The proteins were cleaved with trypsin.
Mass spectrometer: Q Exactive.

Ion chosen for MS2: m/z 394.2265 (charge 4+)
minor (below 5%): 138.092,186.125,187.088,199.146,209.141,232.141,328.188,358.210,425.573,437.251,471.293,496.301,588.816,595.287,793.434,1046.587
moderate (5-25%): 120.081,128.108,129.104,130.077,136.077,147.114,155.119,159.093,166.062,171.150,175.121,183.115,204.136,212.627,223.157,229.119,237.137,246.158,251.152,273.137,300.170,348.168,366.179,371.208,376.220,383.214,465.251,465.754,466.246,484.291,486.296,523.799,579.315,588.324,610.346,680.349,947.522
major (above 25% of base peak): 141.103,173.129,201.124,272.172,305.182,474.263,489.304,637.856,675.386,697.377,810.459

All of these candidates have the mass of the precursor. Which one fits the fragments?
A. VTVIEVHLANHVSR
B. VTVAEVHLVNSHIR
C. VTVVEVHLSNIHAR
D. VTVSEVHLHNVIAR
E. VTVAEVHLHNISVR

C = VTVVEVHLSNIHAR. Matched ions (b and y): 4 for A, 4 for B, 15 for C, 5 for D and 4 for E.

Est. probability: 99%
Ion assignments: 175.121 y1, 246.158 y2, 383.214 y3, 496.301 y4, 610.346 y5, 697.377 y6, 810.459 y7, 947.522 y8, 474.263 y8^2, 1046.587 y9, 523.799 y9^2, 588.324 y10^2, 637.856 y11^2, 425.573 y11^3, 201.124 b2, 680.349 y6-NH3, 793.434 y7-NH3, 465.754 y8-NH3^2, 579.315 y10-H2O^2, 183.115 b2-H2O, 173.129 a2, 171.150 internal VV-CO, 199.146 internal VV, 209.141 internal VH-CO, 223.157 internal HL-CO, 229.119 internal VE, 237.137 internal VH, 251.152 internal HL, 328.188 internal VVE, 348.168 internal EVH-H2O, 366.179 internal EVH, 437.251 internal VHLS, 465.251 internal VEVH